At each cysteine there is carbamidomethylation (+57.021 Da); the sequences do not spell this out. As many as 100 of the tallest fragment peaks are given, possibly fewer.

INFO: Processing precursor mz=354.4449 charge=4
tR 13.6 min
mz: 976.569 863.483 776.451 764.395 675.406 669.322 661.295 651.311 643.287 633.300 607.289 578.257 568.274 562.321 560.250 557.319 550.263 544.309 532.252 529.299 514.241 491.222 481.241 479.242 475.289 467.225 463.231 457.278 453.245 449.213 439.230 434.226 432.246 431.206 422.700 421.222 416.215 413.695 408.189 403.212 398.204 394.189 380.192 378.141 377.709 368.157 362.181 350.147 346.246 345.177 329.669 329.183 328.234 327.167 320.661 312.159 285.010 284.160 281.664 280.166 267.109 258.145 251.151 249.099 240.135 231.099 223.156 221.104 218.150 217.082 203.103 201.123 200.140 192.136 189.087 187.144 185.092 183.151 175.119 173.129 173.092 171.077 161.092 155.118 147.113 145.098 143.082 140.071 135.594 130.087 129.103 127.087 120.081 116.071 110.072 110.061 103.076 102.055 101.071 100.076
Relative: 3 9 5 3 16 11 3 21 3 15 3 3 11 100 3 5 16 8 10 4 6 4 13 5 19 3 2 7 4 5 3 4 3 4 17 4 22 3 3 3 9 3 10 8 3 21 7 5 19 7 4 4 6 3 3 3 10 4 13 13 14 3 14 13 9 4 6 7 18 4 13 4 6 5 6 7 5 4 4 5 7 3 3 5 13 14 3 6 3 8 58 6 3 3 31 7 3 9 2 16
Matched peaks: y(1)+ at 147.113, y(2)+ at 218.150, y(3)+ at 346.246, y(4)+ at 475.289, y(5)+ at 562.321, y(5)++ at 281.664, y(6)+ at 675.406, y(7)+ at 776.451, y(8)+ at 863.483, y(8)++ at 432.246, y(9)+ at 976.569, y(10)++ at 557.319, b(2)+ at 173.092, y(1)-H2O+ at 129.103, y(1)-NH3+ at 130.087, y(2)-H2O+ at 200.140, y(2)-NH3+ at 201.123, y(3)-H2O+ at 328.234, y(4)-H2O+ at 457.278, y(5)-H2O+ at 544.309, a(2)+ at 145.098, SEK-H2O internal at 327.167, EKA internal at 329.183, SEK internal at 345.177, TEH-H2O internal at 350.147, EHL-H2O internal at 362.181, TEH internal at 368.157, EHL internal at 380.192, SEKA internal at 416.215, HLST internal at 439.230, EHLS internal at 467.225, TEHL internal at 481.241, Imm-E at 102.055, Imm-H at 110.072
What it could be:
1) ATEHLSTLSEKAK - confident
Elemental formula: C60H103N17O22
Mass error: +2.9 ppm
Intensity explained: 54%
Protein's organism: Homo sapiens
Precursor neutral mass: 1413.750 Da

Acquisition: The sample material stems from Homo sapiens. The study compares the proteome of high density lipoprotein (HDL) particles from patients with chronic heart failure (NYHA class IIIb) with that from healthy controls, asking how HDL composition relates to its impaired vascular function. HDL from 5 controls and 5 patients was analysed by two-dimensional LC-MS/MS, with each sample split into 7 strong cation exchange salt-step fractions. The sample: material: high density lipoprotein (HDL) particles; clinical group: healthy control; fraction: SCX salt step 50 mM; method: 2D SCX/RP LC-MS/MS, Q Exactive. Proteins were proteolysed with trypsin. Which fragmentation method? HCD.